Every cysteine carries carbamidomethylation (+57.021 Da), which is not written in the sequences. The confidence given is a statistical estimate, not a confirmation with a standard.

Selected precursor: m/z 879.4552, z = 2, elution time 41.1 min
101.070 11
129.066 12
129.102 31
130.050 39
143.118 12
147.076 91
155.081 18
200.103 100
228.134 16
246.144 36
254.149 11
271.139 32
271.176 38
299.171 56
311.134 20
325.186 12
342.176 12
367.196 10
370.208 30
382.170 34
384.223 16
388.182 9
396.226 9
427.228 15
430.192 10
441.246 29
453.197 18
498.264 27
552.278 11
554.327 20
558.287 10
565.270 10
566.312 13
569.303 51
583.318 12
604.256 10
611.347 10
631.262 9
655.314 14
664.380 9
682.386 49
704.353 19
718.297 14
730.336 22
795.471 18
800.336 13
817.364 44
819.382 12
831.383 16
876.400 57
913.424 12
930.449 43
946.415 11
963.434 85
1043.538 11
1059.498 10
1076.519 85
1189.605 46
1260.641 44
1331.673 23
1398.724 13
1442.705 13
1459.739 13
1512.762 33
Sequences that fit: {"GAAVQAAILSGDKSENVQ": "99%"}
Mods: none; Elemental formula: C73H124N22O28; Calculated mass: 1756.8955 Da; Precursor mass error: +0.2 ppm; Share of listed intensity explained: 71%; Bonds covered: 14 of 17; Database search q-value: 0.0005; Source protein: Heat shock cognate 71 kDa protein (Hspa8, P63017); Species: Mus musculus; Observed mass: 1756.896 Da; Residues the ladder does not order: G1-A2, K13-E15
Peak annotations: 200.103 b(3)+, 147.076 y(1)+, 1076.519 y(10)+, 963.434 y(9)+, 876.400 y(8)+, 299.171 b(4)+, 569.303 b(7)+, 682.386 b(8)+, 1189.605 y(11)+, 1260.641 y(12)+, 130.050 y(1)-NH3+, 271.176 a(4)+, 246.144 y(2)+, 1512.762 b(16)+, 271.139 int(QAA), 370.208 int(AAVQ), 498.264 b(6)+, 1331.673 y(13)+, 704.353 y(6)+, 795.471 b(9)+, 228.134 y(2)-H2O+, 384.223 int(QAAI), 427.228 b(5)+, 1442.705 y(14)-NH3+, 1398.724 b(15)+, 1459.739 y(14)+, 129.066 b(2)+, 819.382 y(7)+, 342.176 y(3)-H2O+, 583.318 b(13)-NH3++, 101.070 a(2)+, 946.415 y(9)-NH3+, 552.278 b(7)-NH3+, 1059.498 y(10)-NH3+, 430.192 int(SENV), 664.380 b(8)-H2O+, 388.182 int(SGDK)

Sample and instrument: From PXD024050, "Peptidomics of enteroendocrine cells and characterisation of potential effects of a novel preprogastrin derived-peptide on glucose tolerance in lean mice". Sampled organism(s): Mus musculus. Digestion: none; peptides measured without protease treatment. Tandem mass spectra were obtained on Q Exactive.